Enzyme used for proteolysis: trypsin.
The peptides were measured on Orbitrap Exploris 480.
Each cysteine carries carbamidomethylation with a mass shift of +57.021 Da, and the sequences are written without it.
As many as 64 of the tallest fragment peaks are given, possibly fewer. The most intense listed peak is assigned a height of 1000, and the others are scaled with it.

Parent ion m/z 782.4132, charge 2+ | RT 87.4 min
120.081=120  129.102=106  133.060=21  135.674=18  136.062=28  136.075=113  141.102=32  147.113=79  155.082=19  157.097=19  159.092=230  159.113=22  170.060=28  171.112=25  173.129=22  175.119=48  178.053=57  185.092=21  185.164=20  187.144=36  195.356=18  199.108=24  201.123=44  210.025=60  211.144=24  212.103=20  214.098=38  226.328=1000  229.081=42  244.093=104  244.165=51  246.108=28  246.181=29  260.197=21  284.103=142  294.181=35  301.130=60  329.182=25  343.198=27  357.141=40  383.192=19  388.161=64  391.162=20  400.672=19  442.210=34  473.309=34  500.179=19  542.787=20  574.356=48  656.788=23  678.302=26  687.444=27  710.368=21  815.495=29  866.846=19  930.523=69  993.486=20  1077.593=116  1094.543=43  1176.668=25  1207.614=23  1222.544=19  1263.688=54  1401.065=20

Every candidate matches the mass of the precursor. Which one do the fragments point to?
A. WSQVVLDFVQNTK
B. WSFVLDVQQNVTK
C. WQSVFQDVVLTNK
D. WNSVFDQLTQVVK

The answer is D.

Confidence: 99%
Matched peaks: 120.081 -> immonium F | 129.102 -> y1-H2O | 147.113 -> y1 | 159.092 -> immonium W | 246.181 -> y2 | 284.103 -> b2-NH3 | 301.130 -> b2 | 329.182 -> int. TQV | 343.198 -> int. QLT | 388.161 -> b3 | 391.162 -> int. FDQ | 473.309 -> y4 | 574.356 -> y5 | 687.444 -> y6 | 815.495 -> y7 | 930.523 -> y8 | 1077.593 -> y9 | 1176.668 -> y10 | 1263.688 -> y11